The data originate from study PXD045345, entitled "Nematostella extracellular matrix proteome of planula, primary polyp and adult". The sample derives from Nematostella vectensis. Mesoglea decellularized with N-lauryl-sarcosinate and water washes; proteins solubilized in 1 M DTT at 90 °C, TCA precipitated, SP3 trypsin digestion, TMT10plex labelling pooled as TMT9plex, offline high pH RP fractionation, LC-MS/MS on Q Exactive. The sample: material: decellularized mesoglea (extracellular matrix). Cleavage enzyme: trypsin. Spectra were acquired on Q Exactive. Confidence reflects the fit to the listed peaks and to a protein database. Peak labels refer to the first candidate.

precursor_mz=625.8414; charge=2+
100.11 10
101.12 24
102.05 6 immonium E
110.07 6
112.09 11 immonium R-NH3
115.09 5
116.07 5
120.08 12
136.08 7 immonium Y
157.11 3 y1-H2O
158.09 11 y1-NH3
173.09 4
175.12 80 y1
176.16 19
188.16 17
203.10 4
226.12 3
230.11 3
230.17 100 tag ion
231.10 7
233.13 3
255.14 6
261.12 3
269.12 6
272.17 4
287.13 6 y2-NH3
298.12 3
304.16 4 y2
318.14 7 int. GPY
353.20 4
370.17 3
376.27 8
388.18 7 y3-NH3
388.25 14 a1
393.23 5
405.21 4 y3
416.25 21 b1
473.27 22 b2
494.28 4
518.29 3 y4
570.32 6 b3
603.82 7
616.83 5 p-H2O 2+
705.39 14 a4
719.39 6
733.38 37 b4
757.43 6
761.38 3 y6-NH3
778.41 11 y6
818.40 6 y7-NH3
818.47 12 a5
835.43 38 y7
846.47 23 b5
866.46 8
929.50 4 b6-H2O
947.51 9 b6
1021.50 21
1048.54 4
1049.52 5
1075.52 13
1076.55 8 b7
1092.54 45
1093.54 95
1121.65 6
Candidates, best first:
  (+229.16)-WGPYLTER - 99%
PTMs: a TMT 6/10/11-plex tag on the N-terminus; Elemental formula: C56[13C]4H88N13[15N]O15; Intensity explained: 56%; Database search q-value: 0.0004; Organism: Nematostella vectensis; Order not shown by the fragments: none